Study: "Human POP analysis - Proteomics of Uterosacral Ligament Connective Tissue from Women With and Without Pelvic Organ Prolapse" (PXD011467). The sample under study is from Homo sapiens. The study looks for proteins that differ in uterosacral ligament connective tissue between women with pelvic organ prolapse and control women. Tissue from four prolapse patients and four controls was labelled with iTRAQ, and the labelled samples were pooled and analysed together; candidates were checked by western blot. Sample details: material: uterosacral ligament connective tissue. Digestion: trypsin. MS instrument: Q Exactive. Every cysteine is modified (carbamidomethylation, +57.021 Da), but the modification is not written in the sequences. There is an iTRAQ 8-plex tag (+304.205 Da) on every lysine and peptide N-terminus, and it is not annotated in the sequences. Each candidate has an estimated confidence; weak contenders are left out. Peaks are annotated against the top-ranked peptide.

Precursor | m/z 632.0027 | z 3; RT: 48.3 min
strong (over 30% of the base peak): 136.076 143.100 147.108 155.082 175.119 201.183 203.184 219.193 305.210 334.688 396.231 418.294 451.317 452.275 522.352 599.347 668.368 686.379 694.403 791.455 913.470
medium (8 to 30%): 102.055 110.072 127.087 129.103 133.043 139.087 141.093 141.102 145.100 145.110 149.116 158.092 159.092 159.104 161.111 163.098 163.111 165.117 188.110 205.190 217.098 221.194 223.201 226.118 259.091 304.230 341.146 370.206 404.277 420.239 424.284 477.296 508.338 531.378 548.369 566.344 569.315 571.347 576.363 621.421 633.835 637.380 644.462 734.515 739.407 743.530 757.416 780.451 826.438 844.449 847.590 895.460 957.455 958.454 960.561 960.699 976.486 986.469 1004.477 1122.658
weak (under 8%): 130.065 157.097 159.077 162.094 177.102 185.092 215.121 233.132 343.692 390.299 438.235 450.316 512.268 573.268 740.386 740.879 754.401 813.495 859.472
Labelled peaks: 451.317 is y1, 566.344 is y2, 637.380 is y3, 694.403 is y4, 791.455 is y5, 396.231 is y5++, 452.275 is b1, 599.347 is b2, 686.379 is b3, 757.416 is b4, 844.449 is b5, 1004.477 is b6, 668.368 is b3-H2O, 739.407 is b4-H2O, 826.438 is b5-H2O, 986.469 is b6-H2O, 424.284 is a1, 571.347 is a2, 976.486 is a6, 226.118 is int. PGA, 341.146 is int. PGAD, 133.043 is immonium C(cam), 305.210 is cleaved tag
Assignment: FFSASCVPGADK
Certainty: 99%
Calculated mass: 1892.9916 Da
Mass error: -2.8 ppm
Matched intensity: 35%
Protein match: Lactotransferrin (LTF, P02788)
Location: 171-182
Taxon: Homo sapiens
Order not shown by the fragments: none